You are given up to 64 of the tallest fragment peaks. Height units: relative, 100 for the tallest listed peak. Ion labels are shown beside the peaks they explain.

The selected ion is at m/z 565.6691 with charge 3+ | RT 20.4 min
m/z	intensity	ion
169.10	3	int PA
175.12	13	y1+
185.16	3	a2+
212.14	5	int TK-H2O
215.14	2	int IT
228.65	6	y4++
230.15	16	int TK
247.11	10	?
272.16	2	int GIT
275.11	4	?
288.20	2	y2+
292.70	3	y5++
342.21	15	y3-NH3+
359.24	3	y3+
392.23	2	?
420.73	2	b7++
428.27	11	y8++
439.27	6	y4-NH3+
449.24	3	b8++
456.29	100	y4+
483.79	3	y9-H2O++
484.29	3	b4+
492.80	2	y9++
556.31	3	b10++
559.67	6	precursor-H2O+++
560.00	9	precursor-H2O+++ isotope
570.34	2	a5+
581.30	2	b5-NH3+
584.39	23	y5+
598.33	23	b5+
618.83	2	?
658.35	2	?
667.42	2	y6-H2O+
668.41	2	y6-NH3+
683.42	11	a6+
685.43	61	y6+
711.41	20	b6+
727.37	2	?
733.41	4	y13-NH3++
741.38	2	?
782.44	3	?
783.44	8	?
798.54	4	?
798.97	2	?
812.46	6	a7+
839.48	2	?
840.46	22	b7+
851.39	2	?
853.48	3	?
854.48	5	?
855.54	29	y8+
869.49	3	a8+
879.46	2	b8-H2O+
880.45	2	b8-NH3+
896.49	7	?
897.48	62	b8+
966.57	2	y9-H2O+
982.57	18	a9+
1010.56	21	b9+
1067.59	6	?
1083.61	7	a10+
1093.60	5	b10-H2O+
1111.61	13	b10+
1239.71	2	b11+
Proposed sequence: VLRDNIQ[+0.9840]GITKPAIR - 0.99

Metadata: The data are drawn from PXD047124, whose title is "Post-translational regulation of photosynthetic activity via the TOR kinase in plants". Source species: Nicotiana benthamiana. The peptides result from digestion with trypsin. Recorded with HCD fragmentation (instrument: Q Exactive).